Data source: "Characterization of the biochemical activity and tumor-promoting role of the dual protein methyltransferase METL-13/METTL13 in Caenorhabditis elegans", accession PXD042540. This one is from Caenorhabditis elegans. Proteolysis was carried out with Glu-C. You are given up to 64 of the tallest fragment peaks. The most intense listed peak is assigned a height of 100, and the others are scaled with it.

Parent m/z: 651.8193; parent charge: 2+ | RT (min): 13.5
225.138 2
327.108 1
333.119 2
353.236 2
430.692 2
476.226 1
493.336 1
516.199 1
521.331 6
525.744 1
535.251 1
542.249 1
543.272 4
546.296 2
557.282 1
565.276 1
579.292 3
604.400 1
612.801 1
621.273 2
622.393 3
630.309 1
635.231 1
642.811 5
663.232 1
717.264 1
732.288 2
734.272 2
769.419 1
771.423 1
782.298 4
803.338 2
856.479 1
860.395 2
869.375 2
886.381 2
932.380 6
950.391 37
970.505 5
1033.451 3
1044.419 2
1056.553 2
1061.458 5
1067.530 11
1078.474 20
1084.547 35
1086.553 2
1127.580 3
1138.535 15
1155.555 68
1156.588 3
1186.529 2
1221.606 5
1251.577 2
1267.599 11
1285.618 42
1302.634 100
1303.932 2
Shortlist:
- (+26)-VVKPATM(ox)SNNAE, probability 80%
Precursor neutral mass: 1301.624 Da
Ions assigned:
622.39: b_6
642.81: parent-18(2+)
782.30: y_7
932.38: y_9-18
950.39: y_9
970.51: b_9
1056.55: a_10
1061.46: y_10-17
1067.53: b_10-17
1078.47: y_10
1084.55: b_10
1302.63: parent